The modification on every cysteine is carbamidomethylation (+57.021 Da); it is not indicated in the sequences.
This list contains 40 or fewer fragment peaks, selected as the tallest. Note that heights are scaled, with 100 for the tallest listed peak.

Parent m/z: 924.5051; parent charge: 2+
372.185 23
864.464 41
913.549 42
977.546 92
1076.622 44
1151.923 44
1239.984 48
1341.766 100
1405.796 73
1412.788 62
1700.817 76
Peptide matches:
1) NGVTATDLVLTVTQM[+15.9949]LR, probability 0.90
PTMs: oxidation on M15 | Molecular formula: C78H138N22O27S | Error: +7.2 ppm | Matched intensity: 49% | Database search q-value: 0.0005 | Order not fixed by the main ion series: N1-T4, T6-L8, T11-R17
Fragment ions:
* 372.185 = b4
* 864.464 = y7
* 913.549 = y8-CH4SO
* 977.546 = y8
* 1076.622 = y9
* 1405.796 = y12

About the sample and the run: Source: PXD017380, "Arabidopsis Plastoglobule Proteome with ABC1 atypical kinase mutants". Taxonomy: Arabidopsis thaliana. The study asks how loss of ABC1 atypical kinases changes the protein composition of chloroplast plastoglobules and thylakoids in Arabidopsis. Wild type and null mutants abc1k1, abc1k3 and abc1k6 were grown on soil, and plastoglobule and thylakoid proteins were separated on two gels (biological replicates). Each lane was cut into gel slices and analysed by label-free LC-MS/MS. Recorded for this sample: strain: Col-0; time: 2.5 weeks growth; medium: soil, 16 hour photoperiod. Digest: trypsin. Note that the instrument was Q Exactive.